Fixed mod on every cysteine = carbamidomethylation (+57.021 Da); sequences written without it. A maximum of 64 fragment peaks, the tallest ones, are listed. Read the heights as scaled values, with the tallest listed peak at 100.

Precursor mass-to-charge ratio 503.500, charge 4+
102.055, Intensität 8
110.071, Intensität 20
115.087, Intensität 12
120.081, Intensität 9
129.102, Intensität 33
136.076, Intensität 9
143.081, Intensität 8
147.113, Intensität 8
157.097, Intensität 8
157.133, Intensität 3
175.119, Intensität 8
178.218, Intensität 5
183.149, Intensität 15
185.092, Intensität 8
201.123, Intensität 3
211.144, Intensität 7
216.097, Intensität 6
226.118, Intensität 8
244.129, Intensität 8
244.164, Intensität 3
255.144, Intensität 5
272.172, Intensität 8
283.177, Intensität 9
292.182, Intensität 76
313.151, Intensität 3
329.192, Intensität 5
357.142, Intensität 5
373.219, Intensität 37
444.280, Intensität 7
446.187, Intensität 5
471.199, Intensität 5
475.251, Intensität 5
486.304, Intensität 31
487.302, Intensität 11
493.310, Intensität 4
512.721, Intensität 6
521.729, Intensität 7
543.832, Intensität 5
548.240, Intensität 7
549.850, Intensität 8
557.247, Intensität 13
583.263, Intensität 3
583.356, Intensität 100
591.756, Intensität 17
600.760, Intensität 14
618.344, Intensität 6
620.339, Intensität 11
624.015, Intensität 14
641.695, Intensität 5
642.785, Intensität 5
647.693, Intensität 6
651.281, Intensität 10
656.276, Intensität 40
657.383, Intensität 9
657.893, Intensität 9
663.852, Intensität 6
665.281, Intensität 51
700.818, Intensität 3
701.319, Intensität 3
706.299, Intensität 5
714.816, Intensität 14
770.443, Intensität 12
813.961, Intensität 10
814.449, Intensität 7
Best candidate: SDKDGDSVHTASEVPLTPR
Match probability: 99%
Chemical formula: C83H135N25O33
Theoretical neutral mass: 2009.9654 Da
Bonds covered: 11 of 18
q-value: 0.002
Measured neutral mass: 2009.971 Da
Fragment matches:
102.055 immonium E
110.071 immonium H
175.119 y1
183.149 internal-PL-CO
211.144 internal-PL
244.129 internal-DK
255.144 y2-NH3
272.172 y2
283.177 y5-H2O^2
292.182 y5^2
313.151 b3-H2O
373.219 y3
446.187 b4
471.199 b9^2
486.304 y4
487.302 y4 M+1
512.721 b10-H2O^2
521.729 b10^2
548.240 b11-H2O^2
557.247 b11^2
583.356 y5
591.756 b12-H2O^2
600.760 b12^2
656.276 b13-H2O^2
665.281 b13^2
706.299 b14-NH3^2
714.816 b14^2

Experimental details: Recorded for this sample: run type: standard; material: synthetic tryptic peptide pool. The mass spectrometer used was Orbitrap Fusion ETD, with HCD as the fragmentation method. The peptides are synthetic standards.